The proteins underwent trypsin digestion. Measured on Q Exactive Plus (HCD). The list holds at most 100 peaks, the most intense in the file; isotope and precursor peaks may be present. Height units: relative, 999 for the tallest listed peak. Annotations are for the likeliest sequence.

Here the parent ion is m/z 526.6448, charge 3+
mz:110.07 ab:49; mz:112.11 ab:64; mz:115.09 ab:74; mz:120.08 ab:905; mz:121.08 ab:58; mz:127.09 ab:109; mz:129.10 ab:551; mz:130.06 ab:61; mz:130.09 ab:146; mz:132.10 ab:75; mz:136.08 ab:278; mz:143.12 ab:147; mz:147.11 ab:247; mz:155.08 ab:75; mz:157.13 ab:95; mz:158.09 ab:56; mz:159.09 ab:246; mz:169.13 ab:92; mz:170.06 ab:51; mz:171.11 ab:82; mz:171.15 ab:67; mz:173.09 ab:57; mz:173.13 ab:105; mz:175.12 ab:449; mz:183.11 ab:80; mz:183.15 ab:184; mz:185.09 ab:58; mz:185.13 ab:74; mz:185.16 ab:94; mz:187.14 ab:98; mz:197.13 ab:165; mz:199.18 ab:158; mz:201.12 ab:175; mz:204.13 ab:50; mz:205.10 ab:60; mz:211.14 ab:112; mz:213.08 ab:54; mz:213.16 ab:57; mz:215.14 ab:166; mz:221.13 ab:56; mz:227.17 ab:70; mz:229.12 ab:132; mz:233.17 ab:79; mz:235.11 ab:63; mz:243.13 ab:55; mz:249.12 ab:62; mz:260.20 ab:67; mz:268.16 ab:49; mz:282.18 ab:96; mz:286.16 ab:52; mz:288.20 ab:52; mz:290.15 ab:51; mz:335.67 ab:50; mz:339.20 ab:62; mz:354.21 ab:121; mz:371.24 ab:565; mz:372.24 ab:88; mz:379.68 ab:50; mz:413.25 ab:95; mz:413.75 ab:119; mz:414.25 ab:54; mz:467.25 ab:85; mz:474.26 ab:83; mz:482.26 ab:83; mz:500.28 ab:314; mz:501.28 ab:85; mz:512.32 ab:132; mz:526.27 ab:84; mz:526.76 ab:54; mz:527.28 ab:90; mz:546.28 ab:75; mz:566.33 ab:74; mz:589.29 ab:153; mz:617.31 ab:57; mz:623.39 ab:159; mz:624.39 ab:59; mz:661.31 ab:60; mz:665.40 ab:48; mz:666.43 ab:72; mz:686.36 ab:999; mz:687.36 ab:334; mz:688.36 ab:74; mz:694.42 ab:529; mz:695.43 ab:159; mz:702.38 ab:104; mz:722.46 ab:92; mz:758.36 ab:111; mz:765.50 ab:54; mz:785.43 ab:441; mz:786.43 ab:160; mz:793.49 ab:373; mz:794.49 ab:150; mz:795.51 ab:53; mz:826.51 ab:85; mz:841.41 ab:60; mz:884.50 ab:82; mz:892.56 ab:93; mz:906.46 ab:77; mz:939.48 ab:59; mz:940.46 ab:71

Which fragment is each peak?
mz,ion
175.12,y1 +R
371.24,y3 +PV
500.28,y4 +E
686.36,y5 +W
785.43,y6 +V
884.50,y7 +V
413.25,b5
623.39,b7 +PL
694.42,b8 +A
793.49,b9 +V
892.56,b10 +V
158.09,y1-NH3
354.21,y3-NH3
482.26,y4-H2O
211.14,b2-NH3
268.16,b3-NH3
339.20,b4-NH3
666.43,a8
765.50,a9
282.18,int. PLA
159.09,Imm-W
372.24,y3 iso1
414.25,b5 iso1
501.28,y4 iso1
624.39,b7 iso1
687.36,y5 iso1
688.36,y5 iso2
695.43,b8 iso1
786.43,y6 iso1
794.49,b9 iso1

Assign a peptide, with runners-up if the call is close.
KVGAGPLAVVWEPVR
Est. probability: 0.99

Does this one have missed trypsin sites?
1 found, after K1.

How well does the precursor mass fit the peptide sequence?
Theoretical m/z = 526.6436, thus error = +2.3 ppm.